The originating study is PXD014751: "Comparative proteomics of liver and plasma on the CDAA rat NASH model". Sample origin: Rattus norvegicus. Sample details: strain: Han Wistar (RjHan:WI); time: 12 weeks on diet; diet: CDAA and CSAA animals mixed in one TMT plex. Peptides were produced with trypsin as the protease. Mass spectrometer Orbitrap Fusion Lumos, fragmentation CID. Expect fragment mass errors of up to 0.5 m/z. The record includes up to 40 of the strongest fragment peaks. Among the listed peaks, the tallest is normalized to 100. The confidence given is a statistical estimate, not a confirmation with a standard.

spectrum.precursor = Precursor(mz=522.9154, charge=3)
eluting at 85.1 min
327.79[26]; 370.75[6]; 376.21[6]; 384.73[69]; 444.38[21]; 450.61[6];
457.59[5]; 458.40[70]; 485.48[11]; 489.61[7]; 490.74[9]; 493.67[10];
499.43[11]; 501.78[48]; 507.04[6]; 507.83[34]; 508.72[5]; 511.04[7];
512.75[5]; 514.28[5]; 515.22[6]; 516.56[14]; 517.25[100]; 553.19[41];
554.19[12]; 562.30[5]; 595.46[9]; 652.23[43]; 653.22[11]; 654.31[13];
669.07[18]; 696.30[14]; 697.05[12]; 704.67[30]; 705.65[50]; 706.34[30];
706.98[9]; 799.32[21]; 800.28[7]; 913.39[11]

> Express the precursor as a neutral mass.
The expression (m/z − 1.00728) × 3 evaluates to 1565.724 Da.

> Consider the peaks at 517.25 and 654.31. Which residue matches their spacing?
The distance between the peaks is 137.06, which fits the residue mass of histidine (H), 137.06.

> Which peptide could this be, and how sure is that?
(tmt)-TGEHNFVSC(cam)MR
Assignment confidence: almost certain

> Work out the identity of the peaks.
327.79 = b4^2 | 384.73 = b5^2 | 458.40 = b6^2 | 507.83 = b7^2 | 517.25 = b3 | 553.19 = y4 | 554.19 = y4 13C | 652.23 = y5 | 653.22 = y5 13C | 654.31 = b4 | 697.05 = b10^2 | 799.32 = y6 | 800.28 = y6 13C | 913.39 = y7